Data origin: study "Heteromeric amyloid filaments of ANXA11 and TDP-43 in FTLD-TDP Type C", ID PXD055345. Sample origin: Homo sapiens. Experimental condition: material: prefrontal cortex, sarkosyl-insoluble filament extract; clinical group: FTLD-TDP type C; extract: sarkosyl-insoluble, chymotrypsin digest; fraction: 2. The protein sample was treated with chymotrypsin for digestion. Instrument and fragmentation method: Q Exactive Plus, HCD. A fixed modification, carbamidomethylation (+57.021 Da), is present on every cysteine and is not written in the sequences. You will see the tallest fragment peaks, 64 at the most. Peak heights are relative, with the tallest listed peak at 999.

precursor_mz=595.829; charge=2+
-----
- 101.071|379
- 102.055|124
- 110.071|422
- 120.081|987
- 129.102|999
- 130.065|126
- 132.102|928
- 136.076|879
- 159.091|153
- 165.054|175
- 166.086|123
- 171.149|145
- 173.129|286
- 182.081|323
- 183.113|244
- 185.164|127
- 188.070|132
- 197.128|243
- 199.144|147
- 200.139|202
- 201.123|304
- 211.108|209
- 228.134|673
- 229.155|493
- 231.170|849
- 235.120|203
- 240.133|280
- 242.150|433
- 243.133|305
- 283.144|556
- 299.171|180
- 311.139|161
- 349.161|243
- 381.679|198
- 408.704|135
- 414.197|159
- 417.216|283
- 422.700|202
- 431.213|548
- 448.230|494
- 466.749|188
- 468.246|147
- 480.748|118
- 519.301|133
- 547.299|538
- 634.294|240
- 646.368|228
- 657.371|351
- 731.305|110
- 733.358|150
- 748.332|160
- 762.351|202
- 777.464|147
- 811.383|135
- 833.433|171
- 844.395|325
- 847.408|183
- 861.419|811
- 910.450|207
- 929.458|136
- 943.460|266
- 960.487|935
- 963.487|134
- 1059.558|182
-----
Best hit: LNADPHNVVVL (99%)
Matched intensity: 45%
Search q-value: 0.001
Protein: Tensin-1 (TNS1, Q9HBL0)
Position in protein: 226-236
Order taken from the database: L1-N2, P5-N7
Fragment annotation: {"960.49": "b9", "132.10": "y1", "231.17": "y2", "861.42": "b8", "228.13": "b2", "431.21": "b8++", "547.30": "int(PHNVV)", "448.23": "int(PHNV)", "110.07": "immonium H", "844.40": "b8-NH3", "943.46": "b9-NH3", "349.16": "int(PHN)", "646.37": "int(PHNVVV)", "211.11": "b2-NH3", "200.14": "a2", "422.70": "b8-NH3++", "762.35": "b7", "381.68": "b7++", "1059.56": "b10", "299.17": "b3", "414.20": "b4", "777.46": "y7", "480.75": "b9++"}